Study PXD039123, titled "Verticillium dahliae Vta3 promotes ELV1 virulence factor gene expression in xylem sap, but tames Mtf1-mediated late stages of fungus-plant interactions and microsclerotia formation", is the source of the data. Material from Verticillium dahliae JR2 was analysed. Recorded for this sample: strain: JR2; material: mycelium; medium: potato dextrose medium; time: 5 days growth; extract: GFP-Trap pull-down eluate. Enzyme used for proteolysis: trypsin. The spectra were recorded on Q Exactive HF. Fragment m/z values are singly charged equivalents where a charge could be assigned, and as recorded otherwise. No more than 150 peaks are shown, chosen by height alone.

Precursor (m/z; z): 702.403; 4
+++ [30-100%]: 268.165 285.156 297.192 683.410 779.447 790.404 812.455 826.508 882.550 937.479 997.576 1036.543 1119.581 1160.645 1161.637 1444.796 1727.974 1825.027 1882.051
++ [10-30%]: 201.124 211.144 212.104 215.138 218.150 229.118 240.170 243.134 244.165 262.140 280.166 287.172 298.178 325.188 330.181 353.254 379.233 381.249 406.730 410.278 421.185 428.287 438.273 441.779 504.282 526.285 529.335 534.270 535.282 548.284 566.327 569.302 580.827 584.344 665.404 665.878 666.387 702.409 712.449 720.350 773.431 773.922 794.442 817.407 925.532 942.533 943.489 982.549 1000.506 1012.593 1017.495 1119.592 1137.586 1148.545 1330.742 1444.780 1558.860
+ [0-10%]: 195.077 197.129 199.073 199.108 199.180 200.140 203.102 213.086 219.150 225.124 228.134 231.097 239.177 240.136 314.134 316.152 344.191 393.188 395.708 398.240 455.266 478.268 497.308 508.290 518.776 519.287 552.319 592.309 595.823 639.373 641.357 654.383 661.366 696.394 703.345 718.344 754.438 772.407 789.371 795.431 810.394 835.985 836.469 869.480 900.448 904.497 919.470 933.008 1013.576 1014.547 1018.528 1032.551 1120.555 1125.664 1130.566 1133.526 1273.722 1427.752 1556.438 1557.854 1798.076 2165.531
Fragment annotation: 200.140 [y2-18], 201.124 [y2-17], 211.144 [internal PL], 212.104 [internal GPG], 215.138 [internal EL-28], 218.150 [y2], 225.124 [internal EL-18], 228.134 [internal LN], 229.118 [internal VE], 243.134 [internal EL], 268.165 [internal LGP], 280.166 [internal PLS-18], 285.156 [internal LNG], 287.172 [b3], 298.178 [internal PLS], 316.152 [internal SVE], 325.188 [internal LGPG], 381.249 [internal PGLL], 398.240 [internal GLLN], 406.730 [b8^2], 410.278 [y4-18], 428.287 [y4], 441.779 [y8^2], 497.308 [b5], 526.285 [internal PLSVE], 552.319 [internal PGLLNG], 566.327 [b6-18], 580.827 [y10^2], 584.344 [b6], 639.373 [internal PLSVEL], 665.404 [b7-18], 665.878 [y12^2], 666.387 [b7-17], 683.410 [b7], 712.449 [y6], 779.447 [y14^2], 794.442 [b8-18], 795.431 [b8-17], 812.455 [b8], 835.985 [y15^2], 882.550 [y8], 904.497 [y17-17^2], 925.532 [b9], 933.008 [y18-17^2], 982.549 [b10], 997.576 [y9], 1119.592 [b12-17], 1160.645 [y10], 1273.722 [y11], 1330.742 [y12], 1427.752 [y13-17], 1444.796 [y13], 1557.854 [y14], 1727.974 [y16], 1825.027 [y17], 1882.051 [y18]
What it could be: {"TGKPLSVELGPGLLNGIYDGIQRPLAK": 0.99}
PTMs: none
Chemical formula: C127H212N34O37
Calculated monoisotopic mass: 2805.5753 Da
Share of listed intensity explained: 55%
Bonds covered: 19 of 26
Order taken from the database: T1-K3, P4-L5, G20-I21, Q22-R23, P24-L25, A26-K27